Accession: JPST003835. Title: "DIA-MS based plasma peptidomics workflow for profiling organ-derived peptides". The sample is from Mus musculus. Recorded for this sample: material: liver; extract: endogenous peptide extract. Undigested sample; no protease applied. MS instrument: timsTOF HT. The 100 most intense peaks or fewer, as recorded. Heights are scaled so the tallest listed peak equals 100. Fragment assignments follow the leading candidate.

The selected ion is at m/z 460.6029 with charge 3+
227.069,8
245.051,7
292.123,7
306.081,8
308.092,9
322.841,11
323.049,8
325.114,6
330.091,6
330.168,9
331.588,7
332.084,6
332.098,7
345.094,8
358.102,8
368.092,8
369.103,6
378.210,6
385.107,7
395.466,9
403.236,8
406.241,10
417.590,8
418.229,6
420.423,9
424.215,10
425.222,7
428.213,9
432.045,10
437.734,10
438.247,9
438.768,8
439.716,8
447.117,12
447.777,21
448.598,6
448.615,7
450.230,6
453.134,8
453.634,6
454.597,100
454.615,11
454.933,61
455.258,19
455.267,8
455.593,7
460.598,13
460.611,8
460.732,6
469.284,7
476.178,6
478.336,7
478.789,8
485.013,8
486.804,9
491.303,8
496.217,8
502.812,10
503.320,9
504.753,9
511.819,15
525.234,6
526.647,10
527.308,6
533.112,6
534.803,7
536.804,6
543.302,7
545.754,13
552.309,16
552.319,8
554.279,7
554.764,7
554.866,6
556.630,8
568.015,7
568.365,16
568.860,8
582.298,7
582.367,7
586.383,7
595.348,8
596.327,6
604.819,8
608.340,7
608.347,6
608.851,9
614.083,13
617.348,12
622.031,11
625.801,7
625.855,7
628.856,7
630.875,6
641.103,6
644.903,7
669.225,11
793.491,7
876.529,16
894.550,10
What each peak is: y3 (424.215); y4 (552.309); y6 (793.491); y7 (894.550); y7 2+ (447.777); y8 2+ (511.819); y9 2+ (568.365); b8 2+ (478.789); b10 2+ (617.348); y7-H2O (876.529); y7-H2O 2+ (438.768); y8-H2O 2+ (502.812); b2-H2O (227.069); b9-NH3 2+ (527.308); b10-H2O 2+ (608.340); a3 (330.168); prec-H2O 3+ (454.597); prec 3+ (460.598); prec-H2O 3+ M+1 (454.933); prec-H2O 3+ M+2 (455.267)
Best match: EDIKTKIKNYK
Posterior probability: 99%
Calculated mass: 1378.7820 Da
Precursor error: +3.5 ppm
Share of listed intensity explained: 36%
Bond coverage: 7 of 10
Source protein: Cytochrome c oxidase subunit 6B1 (Cox6b1, P56391)
Taxon: Mus musculus
Precursor neutral mass: 1378.787 Da
Order not shown by the fragments: E1-D2, K6-I7, N9-Y10